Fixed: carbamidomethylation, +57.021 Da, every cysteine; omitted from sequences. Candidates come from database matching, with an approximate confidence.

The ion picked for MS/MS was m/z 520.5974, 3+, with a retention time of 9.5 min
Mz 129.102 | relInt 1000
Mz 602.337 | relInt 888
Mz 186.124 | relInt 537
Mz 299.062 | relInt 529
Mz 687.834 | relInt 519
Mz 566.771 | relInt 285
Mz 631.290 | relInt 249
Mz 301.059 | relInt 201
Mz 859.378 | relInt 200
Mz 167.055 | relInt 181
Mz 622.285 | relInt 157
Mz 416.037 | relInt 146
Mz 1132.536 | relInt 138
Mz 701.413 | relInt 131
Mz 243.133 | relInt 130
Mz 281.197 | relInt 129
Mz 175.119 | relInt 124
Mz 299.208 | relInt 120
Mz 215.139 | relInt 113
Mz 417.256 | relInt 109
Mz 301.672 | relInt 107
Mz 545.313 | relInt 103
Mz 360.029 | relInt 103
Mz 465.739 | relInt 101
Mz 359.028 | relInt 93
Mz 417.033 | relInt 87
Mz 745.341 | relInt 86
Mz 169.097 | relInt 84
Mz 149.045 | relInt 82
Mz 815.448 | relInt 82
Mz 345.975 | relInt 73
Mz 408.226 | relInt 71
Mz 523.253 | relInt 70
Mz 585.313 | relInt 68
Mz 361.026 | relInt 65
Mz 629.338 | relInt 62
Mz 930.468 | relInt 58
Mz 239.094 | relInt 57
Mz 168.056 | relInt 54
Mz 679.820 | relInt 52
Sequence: GKLESDDNVGQNKR [99%]
Mods: none
Chemical formula: C62H106N22O25
Calculated monoisotopic mass: 1558.7699 Da
Backbone bonds with an ion: 11 of 13
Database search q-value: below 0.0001
Protein: Uncharacterized protein (A0A7M7Q3P4)
Position in protein: 172-185
Observed mass: 1558.770 Da
What each peak is:
Mz 129.102 | relInt 1000 | ann unknown
Mz 602.337 | relInt 888 | ann y5
Mz 186.124 | relInt 537 | ann b2
Mz 299.062 | relInt 529 | ann unknown
Mz 687.834 | relInt 519 | ann y12(2+)
Mz 566.771 | relInt 285 | ann y10(2+)
Mz 631.290 | relInt 249 | ann y11(2+)
Mz 301.059 | relInt 201 | ann unknown
Mz 859.378 | relInt 200 | ann b8
Mz 167.055 | relInt 181 | ann unknown
Mz 622.285 | relInt 157 | ann y11-18(2+)
Mz 416.037 | relInt 146 | ann unknown
Mz 1132.536 | relInt 138 | ann y10
Mz 701.413 | relInt 131 | ann y6
Mz 243.133 | relInt 130 | ann int. LE
Mz 281.197 | relInt 129 | ann b3-18
Mz 175.119 | relInt 124 | ann y1
Mz 299.208 | relInt 120 | ann b3
Mz 215.139 | relInt 113 | ann int. LE-28
Mz 417.256 | relInt 109 | ann y3
Mz 301.672 | relInt 107 | ann y5(2+)
Mz 545.313 | relInt 103 | ann y4
Mz 360.029 | relInt 103 | ann unknown
Mz 465.739 | relInt 101 | ann y8(2+)
Mz 359.028 | relInt 93 | ann unknown
Mz 417.033 | relInt 87 | ann unknown
Mz 745.341 | relInt 86 | ann b7
Mz 169.097 | relInt 84 | ann b2-17
Mz 149.045 | relInt 82 | ann unknown
Mz 815.448 | relInt 82 | ann y7
Mz 345.975 | relInt 73 | ann unknown
Mz 408.226 | relInt 71 | ann y7(2+)
Mz 523.253 | relInt 70 | ann y9(2+)
Mz 585.313 | relInt 68 | ann y5-17
Mz 361.026 | relInt 65 | ann unknown
Mz 629.338 | relInt 62 | ann unknown
Mz 930.468 | relInt 58 | ann y8
Mz 239.094 | relInt 57 | ann unknown
Mz 168.056 | relInt 54 | ann unknown
Mz 679.820 | relInt 52 | ann unknown

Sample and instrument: Source species: Nasonia vitripennis. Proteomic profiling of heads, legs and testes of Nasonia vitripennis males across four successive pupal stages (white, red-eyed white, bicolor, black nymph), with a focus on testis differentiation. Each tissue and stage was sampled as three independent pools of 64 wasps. Digested with trypsin. What were the spectra measured on? Q Exactive HF.